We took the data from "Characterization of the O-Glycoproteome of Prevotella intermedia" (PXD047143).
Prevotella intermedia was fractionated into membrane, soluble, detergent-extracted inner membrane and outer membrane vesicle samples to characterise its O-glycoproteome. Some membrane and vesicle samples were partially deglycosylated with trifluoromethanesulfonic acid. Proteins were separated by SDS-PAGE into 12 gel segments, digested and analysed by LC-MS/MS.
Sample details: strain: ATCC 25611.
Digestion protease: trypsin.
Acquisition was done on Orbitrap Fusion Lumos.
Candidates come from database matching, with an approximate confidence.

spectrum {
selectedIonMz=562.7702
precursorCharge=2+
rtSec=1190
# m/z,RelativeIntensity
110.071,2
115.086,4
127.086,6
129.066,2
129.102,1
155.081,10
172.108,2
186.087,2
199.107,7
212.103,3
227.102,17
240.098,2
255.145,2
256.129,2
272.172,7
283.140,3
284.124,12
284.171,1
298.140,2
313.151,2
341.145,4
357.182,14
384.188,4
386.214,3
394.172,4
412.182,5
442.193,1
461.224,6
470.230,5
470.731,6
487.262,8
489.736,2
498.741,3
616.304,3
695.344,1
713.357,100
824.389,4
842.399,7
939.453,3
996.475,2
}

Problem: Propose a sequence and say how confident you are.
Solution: AGGPEPETNPR, probability 99%

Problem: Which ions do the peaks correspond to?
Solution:
mz,ion
713.357,y6
227.102,internal-PE
357.182,y6(2+)
284.124,internal-GPE
155.081,internal-GP
487.262,y4
842.399,y7
199.107,internal-PE-CO
272.172,y2
470.731,y8(2+) isotope
127.086,internal-GP-CO
461.224,y8-H2O(2+)
470.230,y8(2+)
412.182,b5
824.389,y7-H2O
384.188,a5
394.172,b5-H2O
341.145,internal-GGPE
616.304,y5
939.453,y8
386.214,y3
498.741,y9(2+)
212.103,internal-NP
283.140,b4
186.087,b3
255.145,y2-NH3
129.066,b2
489.736,y9-H2O(2+)
313.151,internal-TNP
996.475,y9
695.344,y6-H2O
442.193,internal-PETN